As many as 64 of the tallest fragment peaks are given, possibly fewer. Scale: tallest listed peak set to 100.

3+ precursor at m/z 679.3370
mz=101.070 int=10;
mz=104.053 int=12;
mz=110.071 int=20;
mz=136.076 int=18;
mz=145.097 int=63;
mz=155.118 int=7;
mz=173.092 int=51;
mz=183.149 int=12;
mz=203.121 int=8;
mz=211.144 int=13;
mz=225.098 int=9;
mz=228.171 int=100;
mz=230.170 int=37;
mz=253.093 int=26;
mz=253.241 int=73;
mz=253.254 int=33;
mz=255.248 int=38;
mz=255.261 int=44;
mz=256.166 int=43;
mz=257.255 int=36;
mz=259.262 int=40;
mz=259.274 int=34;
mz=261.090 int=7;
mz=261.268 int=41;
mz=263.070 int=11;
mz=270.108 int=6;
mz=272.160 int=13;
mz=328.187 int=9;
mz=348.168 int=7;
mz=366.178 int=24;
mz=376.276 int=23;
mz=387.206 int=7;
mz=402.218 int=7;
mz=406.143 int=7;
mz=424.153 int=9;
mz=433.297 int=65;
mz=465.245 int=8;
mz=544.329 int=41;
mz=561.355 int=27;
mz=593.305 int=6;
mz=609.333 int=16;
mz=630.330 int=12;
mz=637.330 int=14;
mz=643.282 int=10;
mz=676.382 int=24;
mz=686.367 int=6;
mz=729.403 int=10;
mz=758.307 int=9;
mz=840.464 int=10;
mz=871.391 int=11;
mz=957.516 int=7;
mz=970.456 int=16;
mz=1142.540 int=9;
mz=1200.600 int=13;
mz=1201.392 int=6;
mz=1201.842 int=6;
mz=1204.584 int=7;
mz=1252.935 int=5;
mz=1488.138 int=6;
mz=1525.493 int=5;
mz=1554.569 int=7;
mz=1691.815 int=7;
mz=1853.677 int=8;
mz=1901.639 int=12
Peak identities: y1 +K(tmt) = 376.276; y2 +G = 433.297; y3 +Q = 561.355; y4 +D = 676.382; b2 +TA = 173.092; b3 +V = 272.160; b6 +IDH = 637.330; b10 = 1142.540; y3-NH3 = 544.329; y5-H2O = 729.403; a2 = 145.097; a6 = 609.333; int. VID = 328.187; int. IDH = 366.178; int. VIDH = 465.245; immonium Q = 101.070; immonium M = 104.053; immonium H = 110.071; immonium Y = 136.076; intact tag = 230.170
Match: TAVIDHLNYDM(ox)ADQGK(tmt) (99%)
PTMs: oxidation on M11 and a TMT 6/10/11-plex tag on K16 | Calculated monoisotopic mass: 2034.9883 Da | Error: +0.4 ppm | Bonds covered: 8 of 15 | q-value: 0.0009 | Measured neutral mass: 2034.989 Da | Order not fixed by the main ion series: T1-A2, I4-H6, L7-D10, M11-A12

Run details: The sample analysed here came from Mytilus galloprovincialis. Conditions of this sample: material: oocytes; multiplexed conditions: seawater control, DMSO 1.5 M, ethylene glycol 1.5 M, each cryoprotectant with flash freezing or monitored slow freezing; fraction: 2. Proteins were subjected to digestion with trypsin. Acquired on LTQ Orbitrap Elite.